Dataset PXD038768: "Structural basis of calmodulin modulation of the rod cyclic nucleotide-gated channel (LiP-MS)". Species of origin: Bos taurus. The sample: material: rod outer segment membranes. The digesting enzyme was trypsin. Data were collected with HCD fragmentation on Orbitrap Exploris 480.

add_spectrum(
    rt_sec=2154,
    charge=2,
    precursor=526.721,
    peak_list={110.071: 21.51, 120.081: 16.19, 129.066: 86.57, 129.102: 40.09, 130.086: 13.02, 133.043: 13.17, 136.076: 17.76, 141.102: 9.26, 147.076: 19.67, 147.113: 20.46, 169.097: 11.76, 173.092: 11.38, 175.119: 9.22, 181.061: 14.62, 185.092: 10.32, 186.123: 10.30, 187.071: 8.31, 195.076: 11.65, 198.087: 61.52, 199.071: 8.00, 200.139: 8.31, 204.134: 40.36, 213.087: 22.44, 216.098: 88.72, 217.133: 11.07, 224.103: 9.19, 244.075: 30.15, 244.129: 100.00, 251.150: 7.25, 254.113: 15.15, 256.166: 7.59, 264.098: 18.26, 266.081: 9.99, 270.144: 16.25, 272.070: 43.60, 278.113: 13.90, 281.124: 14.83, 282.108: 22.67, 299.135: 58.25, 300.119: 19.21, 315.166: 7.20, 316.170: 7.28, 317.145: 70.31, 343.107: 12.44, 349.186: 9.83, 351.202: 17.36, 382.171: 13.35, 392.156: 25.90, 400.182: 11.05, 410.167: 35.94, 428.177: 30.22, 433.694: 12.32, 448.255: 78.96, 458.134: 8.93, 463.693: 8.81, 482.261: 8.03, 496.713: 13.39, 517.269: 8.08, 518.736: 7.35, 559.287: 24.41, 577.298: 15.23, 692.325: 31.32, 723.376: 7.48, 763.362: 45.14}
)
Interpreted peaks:
| m/z | ion |
|---|---|
| 147.113 | y1 |
| 204.134 | y2 |
| 351.202 | y3 |
| 448.255 | y4 |
| 577.298 | y5 |
| 692.325 | y6 |
| 763.362 | y7 |
| 129.102 | y1-H2O |
| 130.086 | y1-NH3 |
| 186.123 | y2-H2O |
| 559.287 | y5-H2O |
| 272.070 | b2-H2O |
| 343.107 | b3-H2O |
| 458.134 | b4-H2O |
| 120.081 | imm(F) |
| 133.043 | imm(C(cam)) |
Candidate sequences:
1. EC[+57.0215]ADEPFGK, very strong, 99%
Matched intensity: 29%
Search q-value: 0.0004
Organism: Bos taurus
Measured neutral mass: 1051.427 Da